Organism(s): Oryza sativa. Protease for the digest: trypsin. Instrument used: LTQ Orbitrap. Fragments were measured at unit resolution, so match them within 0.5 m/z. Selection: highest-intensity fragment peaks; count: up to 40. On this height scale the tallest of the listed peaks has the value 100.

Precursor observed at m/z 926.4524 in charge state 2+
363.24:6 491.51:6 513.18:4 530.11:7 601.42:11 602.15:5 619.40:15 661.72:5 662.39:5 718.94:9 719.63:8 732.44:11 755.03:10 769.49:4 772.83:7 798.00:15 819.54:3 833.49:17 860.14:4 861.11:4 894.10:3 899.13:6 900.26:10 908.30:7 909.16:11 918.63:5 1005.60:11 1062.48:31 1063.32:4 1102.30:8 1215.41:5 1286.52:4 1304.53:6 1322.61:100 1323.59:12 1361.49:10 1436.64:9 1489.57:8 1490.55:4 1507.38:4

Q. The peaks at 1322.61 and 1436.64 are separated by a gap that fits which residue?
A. Difference 114.03, in line with asparagine (N) (residue mass 114.04).

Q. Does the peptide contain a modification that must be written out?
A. None to report.

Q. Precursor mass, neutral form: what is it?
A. The neutral mass is 1850.890 Da, from (m/z − 1.00728) × 2.

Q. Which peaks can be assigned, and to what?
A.
* 1322.61 = y11
* 1062.48 = y9
* 833.49 = y15(2+)
* 619.40 = y5
* 798.00 = y14(2+)
* 1323.59 = y11 iso1
* 732.44 = y6
* 601.42 = y5-18
* 1005.60 = y8
* 900.26 = y7-18
* 1361.49 = b13
* 718.94 = y12(2+)
* 1436.64 = y12
* 1102.30 = b11-18
* 530.11 = b6
* 1304.53 = y11-18
* 363.24 = y3
* 918.63 = y7
* 661.72 = y11(2+)
* 1215.41 = b12-18
* 602.15 = y5-17
* 513.18 = b6-17
* 1063.32 = y9 iso1

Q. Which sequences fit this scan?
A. SVASANPYGSWLQQSTR
Probability correct: 0.99

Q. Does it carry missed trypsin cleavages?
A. There are none.

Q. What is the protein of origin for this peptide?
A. Ferredoxin-dependent glutamate synthase, chloroplastic (GLU, Q69RJ0), residues 509 to 525; it is shared, with other genes numbering 1.

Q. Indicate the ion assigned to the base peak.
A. Identity of m/z 1322.61: y11 - the last 11 residues (PYGSWLQQSTR), charge 1+.

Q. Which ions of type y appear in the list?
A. y3, y5, y6, y7, y8, y9, y11, y12, y14 and y15.